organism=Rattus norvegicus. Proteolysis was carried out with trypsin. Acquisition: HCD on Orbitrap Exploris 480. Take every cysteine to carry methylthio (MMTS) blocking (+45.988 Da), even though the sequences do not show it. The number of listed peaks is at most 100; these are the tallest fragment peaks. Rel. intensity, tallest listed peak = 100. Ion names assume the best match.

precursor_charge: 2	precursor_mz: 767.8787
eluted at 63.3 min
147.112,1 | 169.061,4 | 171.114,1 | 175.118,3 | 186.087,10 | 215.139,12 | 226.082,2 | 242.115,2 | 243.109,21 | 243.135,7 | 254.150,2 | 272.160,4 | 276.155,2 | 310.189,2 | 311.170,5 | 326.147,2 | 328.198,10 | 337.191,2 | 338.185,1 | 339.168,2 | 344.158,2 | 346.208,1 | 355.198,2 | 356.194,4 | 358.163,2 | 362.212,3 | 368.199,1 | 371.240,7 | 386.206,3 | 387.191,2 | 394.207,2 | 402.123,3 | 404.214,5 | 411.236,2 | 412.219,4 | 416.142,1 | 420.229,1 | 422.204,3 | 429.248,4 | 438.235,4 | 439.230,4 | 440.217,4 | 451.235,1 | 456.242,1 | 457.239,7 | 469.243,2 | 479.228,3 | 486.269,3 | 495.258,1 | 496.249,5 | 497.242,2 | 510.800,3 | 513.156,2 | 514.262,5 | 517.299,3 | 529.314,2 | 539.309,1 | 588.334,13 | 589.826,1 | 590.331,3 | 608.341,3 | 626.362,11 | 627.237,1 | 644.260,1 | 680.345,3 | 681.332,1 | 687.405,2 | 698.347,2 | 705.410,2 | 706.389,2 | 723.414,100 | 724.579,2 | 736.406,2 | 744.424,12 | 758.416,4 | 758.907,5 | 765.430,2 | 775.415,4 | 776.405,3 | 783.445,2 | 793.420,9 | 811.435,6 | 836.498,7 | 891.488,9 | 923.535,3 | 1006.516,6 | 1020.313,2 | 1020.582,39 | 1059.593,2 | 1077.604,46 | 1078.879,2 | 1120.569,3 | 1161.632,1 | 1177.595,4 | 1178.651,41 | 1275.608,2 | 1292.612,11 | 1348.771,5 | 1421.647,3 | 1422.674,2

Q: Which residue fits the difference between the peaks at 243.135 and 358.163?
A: The gap is 115.028, which matches aspartate (D), residue mass 115.027.

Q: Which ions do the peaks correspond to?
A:
m/z 147.112: y1
m/z 276.155: y2
m/z 404.214: y3
m/z 517.299: y4
m/z 588.334: y5
m/z 687.405: y6
m/z 744.424: y7
m/z 891.488: y8
m/z 1006.516: y9
m/z 1120.569: y10
m/z 1177.595: y11
m/z 1292.612: y12
m/z 1421.647: y13
m/z 243.135: b2
m/z 358.163: b3
m/z 644.260: b6
m/z 386.206: y3-H2O
m/z 387.191: y3-NH3
m/z 495.258: y9-NH3(2+)
m/z 1275.608: y12-NH3
m/z 627.237: b6-NH3
m/z 215.139: a2

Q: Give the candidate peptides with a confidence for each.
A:
* IEDGNDFGVAIQEK: 99%
Probably co-isolated: GQGLTGPSLPPGTPVR (2+, m/z 767.43): y1 175.118, b2 186.087, b3 243.109, b4 356.194, y3 371.240, b5 457.239, b6 514.262, y6 626.362, b8 698.347, y7 723.414, b9 811.435, y8 836.498, y9 923.535, y10 1020.582, y11 1077.604, y12 1178.651